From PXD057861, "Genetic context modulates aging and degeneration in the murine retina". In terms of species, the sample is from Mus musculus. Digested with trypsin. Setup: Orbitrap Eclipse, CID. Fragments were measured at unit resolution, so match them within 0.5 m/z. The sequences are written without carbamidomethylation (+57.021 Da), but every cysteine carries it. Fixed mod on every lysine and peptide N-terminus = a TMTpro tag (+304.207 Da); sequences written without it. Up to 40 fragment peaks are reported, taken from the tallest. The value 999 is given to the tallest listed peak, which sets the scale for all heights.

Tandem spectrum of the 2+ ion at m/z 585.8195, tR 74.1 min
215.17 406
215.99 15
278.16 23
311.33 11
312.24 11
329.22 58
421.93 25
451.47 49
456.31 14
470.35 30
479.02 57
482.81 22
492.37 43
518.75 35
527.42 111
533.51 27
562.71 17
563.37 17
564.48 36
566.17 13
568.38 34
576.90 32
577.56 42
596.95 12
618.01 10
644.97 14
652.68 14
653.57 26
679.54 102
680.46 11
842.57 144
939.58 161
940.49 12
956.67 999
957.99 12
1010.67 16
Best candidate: SSSIYNPV (very high)
PTMs: only the fixed ones
Chemical formula: C46[13C]7H84N10[15N]2O17
Monoisotopic mass: 1169.6253 Da
Mass error: -0.7 ppm
Bonds covered: 3 of 7
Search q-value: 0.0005
Protein: Rhodopsin (Rho, P15409)
Position in protein: 297-304
Specificity: one end was not made by the enzyme
Residues the ladder does not order: S1-I4, P7-V8
Peak annotations:
215.17 406 y2
215.99 15 ?
278.16 23 ?
311.33 11 ?
312.24 11 ?
329.22 58 y3
421.93 25 ?
451.47 49 a2
456.31 14 ?
470.35 30 ?
479.02 57 ?
482.81 22 ?
492.37 43 y4
518.75 35 ?
527.42 111 ?
533.51 27 ?
562.71 17 ?
563.37 17 ?
564.48 36 ?
566.17 13 ?
568.38 34 ?
576.90 32 precursor-H2O²⁺
577.56 42 ?
596.95 12 ?
618.01 10 ?
644.97 14 ?
652.68 14 ?
653.57 26 ?
679.54 102 b4
680.46 11 b4+i
842.57 144 b5
939.58 161 b6-NH3
940.49 12 b6-NH3+i
956.67 999 b6
957.99 12 ?
1010.67 16 ?